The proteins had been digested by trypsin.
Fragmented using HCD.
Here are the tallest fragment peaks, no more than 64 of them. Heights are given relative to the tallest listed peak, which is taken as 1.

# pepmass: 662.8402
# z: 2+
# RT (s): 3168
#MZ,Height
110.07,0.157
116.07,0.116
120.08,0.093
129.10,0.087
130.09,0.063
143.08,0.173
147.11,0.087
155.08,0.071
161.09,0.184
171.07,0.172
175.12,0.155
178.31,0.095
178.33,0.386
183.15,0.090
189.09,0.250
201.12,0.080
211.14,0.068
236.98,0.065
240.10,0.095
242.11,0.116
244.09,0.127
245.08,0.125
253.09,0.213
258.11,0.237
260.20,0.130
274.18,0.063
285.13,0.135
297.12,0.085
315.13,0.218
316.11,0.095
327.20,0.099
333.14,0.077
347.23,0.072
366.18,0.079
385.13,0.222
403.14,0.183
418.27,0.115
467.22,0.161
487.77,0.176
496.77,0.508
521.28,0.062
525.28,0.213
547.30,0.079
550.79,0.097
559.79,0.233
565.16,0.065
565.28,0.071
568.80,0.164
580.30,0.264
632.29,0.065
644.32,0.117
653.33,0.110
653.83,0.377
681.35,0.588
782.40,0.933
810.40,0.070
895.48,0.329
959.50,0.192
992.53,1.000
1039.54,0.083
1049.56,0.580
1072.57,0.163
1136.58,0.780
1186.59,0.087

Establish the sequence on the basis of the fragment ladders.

The precursor sits at m/z 662.8402 with charge 2+, so the neutral mass is 1323.666 Da.

y ions read from the C-terminal end; the starting point is water plus a proton (19.018):
y1 175.12: +156.10 = R
y3 467.22: +292.10 = a gap, perhaps E + Y
y4 580.30: +113.08 = L/I
y5 681.35: +101.05 = T
y6 782.40: +101.05 = T
y7 895.48: +113.08 = L/I
y8 992.53: +97.05 = P
y9 1049.56: +57.03 = G
y10 1136.58: +87.02 = S
Remaining mass between the last y ion and MH+: 188.09 = a gap, perhaps S + T

b ions read from the N-terminal end; the starting point is a proton (1.007):
b2 189.09: +188.08 = a gap, perhaps S + T
b4 333.14: +144.05 = a gap, perhaps G + S
b 644.32: +311.18 = an unresolved gap

Together the steps give [gap 188.08]SGPLTTL[gap 292.10]R, with each open stretch written as its mass. Leu and Ile weigh the same, so both are written L.

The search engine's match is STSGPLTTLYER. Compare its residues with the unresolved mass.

188.08 = ST (calculated 188.080)
292.10 = YE (calculated 292.106)
Total: 1323.667 Da calculated, 1323.666 Da from the precursor.

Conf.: near certain, 99%
Fragment annotation: y8 (992.53), y6 (782.40), y10 (1136.58), y5 (681.35), y9 (1049.56), y8++ (496.77), prec-H2O++ (653.83), y7 (895.48), y4 (580.30), b2 (189.09), b3-H2O (258.11), y10-H2O++ (559.79), b4-H2O (315.13), y9++ (525.28), a2 (161.09), y8-H2O++ (487.77), b2-H2O (171.07), y10++ (568.80), y3 (467.22), y1 (175.12), b7 (644.32), int SGP (242.11), int PL-CO (183.15), b4 (333.14), int GP (155.08), int PL (211.14)